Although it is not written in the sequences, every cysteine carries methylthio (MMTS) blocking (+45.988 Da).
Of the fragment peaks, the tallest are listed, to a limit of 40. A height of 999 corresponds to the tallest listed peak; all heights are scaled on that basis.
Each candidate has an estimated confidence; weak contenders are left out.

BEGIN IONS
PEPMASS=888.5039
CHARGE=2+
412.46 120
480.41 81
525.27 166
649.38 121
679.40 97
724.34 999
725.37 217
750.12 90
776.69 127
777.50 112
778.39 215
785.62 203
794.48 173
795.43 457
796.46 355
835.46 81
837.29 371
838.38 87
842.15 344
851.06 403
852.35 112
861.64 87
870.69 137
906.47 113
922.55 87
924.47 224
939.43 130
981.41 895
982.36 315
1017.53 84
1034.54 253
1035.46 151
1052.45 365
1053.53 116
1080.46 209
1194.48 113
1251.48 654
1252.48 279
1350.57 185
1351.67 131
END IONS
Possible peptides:
1) LALGAVGNVGSLPHISTLG: 99%
Mods: none
Monoisotopic mass: 1774.9941 Da
Bond coverage: 10 of 18
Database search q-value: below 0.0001
From protein: Uncharacterized protein (BEMITA_LOCUS8091, A0A9P0AEW0)
Location: 424-442
Precursor neutral mass: 1774.993 Da
Explained peaks: 525.27 [b6+], 679.40 [b8-NH3+], 724.34 [y7+], 725.37 [y7+ isotope], 778.39 [b9-NH3+], 794.48 [b17++], 795.43 [b9+], 835.46 [b10-NH3+], 837.29 [y8+], 838.38 [y8+ isotope], 851.06 [b18++], 852.35 [b10+], 906.47 [y9-H2O+], 924.47 [y9+], 939.43 [b11+], 981.41 [y10+], 982.36 [y10+ isotope], 1034.54 [b12-H2O+], 1052.45 [b12+], 1053.53 [b12+ isotope], 1080.46 [y11+], 1194.48 [y12+], 1251.48 [y13+], 1252.48 [y13+ isotope], 1350.57 [y14+], 1351.67 [y14+ isotope]

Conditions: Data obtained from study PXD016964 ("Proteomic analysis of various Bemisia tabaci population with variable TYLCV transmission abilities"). The sample derives from Bemisia tabaci. Protein cleavage by trypsin. The data come from LTQ Orbitrap Velos. Fragment m/z values are accurate only to about 0.5.